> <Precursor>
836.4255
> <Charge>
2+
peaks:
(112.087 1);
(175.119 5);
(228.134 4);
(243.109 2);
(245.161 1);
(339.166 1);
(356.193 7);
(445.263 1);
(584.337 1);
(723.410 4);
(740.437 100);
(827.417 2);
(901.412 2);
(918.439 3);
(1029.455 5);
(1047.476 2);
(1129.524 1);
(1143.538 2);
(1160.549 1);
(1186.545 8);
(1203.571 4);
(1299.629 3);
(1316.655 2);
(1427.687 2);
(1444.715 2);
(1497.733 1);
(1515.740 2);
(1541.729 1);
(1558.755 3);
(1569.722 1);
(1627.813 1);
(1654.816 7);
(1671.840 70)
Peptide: LNQIGVENTEENRR
Confidence in the match: near certain, 99%
Not ruled out: nothing close
Modifications: none; Mass error: +1.7 ppm; Matched intensity: 50%; Cleavages seen: 8 of 13; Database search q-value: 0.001
Peak labels: 112.087 = immonium R-NH3 | 175.119 = y1 | 228.134 = b2 | 339.166 = b3-NH3 | 356.193 = b3 | 445.263 = y3 | 827.417 = precursor-H2O^2 | 901.412 = y7-NH3 | 918.439 = y7 | 1047.476 = y8 | 1129.524 = y9-NH3 | 1186.545 = y10-NH3 | 1203.571 = y10 | 1299.629 = y11-NH3 | 1316.655 = y11 | 1427.687 = y12-NH3 | 1444.715 = y12 | 1497.733 = b13 | 1541.729 = y13-NH3 | 1558.755 = y13 | 1671.840 = precursor

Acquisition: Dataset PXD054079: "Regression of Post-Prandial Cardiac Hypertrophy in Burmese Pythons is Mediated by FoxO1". The sample material stems from Python bivittatus. Experimental condition: material: heart ventricle tissue; mixed: pooled feeding timepoints (TMT multiplex). Proteins were proteolysed with trypsin. Note that the instrument was Q Exactive HF-X. Where isotope peaks gave a fragment's charge, it was converted to its singly charged m/z.